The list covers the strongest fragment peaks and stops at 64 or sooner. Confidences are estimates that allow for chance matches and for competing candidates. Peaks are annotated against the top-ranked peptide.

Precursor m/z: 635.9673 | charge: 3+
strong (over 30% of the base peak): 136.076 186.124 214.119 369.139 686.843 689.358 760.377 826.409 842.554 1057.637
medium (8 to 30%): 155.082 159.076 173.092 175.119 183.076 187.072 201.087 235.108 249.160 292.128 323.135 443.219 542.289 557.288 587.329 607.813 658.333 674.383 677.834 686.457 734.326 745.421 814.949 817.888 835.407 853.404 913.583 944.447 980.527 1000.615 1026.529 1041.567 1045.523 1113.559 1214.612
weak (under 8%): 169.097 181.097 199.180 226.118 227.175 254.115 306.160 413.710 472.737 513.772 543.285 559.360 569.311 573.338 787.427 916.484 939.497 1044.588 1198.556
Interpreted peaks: y1 (175.12), y2 (306.16), y3 (443.22), y4 (542.29), y5 (689.36), y6 (826.41), y6²⁺ (413.71), y7 (939.50), y8 (1026.53), y8²⁺ (513.77), y9 (1113.56), y9²⁺ (557.29), y10 (1214.61), y10²⁺ (607.81), y11²⁺ (658.33), y12²⁺ (686.84), y13²⁺ (760.38), y14²⁺ (817.89), y15²⁺ (853.40), b2 (201.09), y12-H2O²⁺ (677.83), b2-H2O (183.08), b3-H2O (254.12), b4-H2O (369.14), a2 (173.09), int. GT (159.08), int. AD (187.07)
Leading candidate: EAADFGTTSSLHFVHMR
Reliability: 0.99
Molecular formula: C83H124N24O26S | Calculated monoisotopic mass: 1904.8839 Da | Error: -2.0 ppm | Share of listed intensity explained: 46% | Bond coverage: 15 of 16 | Source protein: G-rich sequence factor 1 (GRSF1, Q12849) | Location: 390-406 | Order not shown by the fragments: E1-A2

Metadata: The specimen is from Homo sapiens. Conditions of this sample: run type: fraction series; strain: Hep3B; material: cells; health: hepatocellular carcinoma; method: Q Exactive, data-dependent LC-MS/MS; fraction: fraction 9. Fragmented using HCD.